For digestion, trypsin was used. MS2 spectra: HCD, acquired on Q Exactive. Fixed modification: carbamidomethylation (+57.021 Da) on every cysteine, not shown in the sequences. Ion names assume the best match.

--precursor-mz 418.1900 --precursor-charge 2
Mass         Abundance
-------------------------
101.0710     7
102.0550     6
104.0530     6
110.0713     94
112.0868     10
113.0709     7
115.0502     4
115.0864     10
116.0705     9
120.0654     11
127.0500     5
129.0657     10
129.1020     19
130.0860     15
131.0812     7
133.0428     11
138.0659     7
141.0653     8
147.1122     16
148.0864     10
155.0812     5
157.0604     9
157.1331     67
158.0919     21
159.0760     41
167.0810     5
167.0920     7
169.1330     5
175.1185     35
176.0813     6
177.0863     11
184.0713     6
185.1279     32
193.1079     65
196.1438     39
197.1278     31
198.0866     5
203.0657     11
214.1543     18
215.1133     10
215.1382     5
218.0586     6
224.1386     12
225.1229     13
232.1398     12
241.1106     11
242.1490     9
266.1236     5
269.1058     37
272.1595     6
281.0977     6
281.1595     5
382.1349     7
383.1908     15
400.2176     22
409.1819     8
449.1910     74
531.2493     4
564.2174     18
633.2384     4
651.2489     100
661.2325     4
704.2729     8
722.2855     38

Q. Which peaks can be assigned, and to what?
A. y1 +R = 175.12; y2 +G = 232.14; y4 +GC = 449.19; y5 +D = 564.22; y6 +S = 651.25; y7 +A = 722.29; b2 +LA = 185.13; b3 +S = 272.16; y1-NH3 = 158.09; y2-NH3 = 215.11; y6-H2O = 633.24; y7-H2O = 704.27; a2 = 157.13; p-H2O++ = 409.18; R-NH3 immonium = 112.09; C(cam) immonium = 133.04

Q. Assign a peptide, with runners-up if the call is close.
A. LASDGCGR
Est. probability: 0.99

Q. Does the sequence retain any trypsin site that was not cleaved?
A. No missed cleavages.

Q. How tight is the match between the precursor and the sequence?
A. We calculate m/z 418.1900, so the error is +0.1 ppm.

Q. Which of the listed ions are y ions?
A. y1, y2, y4, y5, y6 and y7.